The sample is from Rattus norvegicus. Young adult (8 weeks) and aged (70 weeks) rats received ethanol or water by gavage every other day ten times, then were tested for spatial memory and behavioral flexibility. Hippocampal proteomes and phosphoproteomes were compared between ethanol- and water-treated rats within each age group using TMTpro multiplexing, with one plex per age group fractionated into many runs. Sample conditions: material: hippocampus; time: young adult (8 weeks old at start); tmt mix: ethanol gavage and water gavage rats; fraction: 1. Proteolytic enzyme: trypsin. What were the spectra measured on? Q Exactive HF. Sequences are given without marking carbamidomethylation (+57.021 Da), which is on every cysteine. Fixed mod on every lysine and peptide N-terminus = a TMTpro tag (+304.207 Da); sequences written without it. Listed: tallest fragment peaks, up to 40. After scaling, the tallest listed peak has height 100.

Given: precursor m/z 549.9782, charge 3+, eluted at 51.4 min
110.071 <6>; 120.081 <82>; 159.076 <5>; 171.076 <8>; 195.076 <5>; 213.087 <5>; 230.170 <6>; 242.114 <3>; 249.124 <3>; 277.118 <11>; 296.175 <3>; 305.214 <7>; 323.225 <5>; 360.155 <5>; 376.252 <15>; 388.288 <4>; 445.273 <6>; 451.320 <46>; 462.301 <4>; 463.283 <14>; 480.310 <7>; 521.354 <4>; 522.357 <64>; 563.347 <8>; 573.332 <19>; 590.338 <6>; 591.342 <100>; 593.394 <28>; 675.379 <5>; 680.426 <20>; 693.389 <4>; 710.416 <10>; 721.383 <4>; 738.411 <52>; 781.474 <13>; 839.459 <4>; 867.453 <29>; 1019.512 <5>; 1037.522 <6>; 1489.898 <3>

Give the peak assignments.
y(1) +K 451.320
y(2) +A 522.357
y(3) +A 593.394
y(4) +S 680.426
y(5) +T 781.474
b(1) +A 376.252
b(2) +S 463.283
b(3) +Q 591.342
b(4) +F 738.411
b(5) +E 867.453
b(2)-18 445.273
b(3)-18 573.332
b(4)-17 721.383
b(7)-18 1037.522
a(3) 563.347
a(4) 710.416
a(5) 839.459
int. SA 159.076
int. FE-28 249.124
int. FE 277.118
Imm-F 120.081
whole tag 305.214

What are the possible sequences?
ASQFETSAAK
Certainty: confident

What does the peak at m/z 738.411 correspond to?
m/z 738.411 is labelled b(4), which refers to the first 4 residues (ASQF), charge 1+.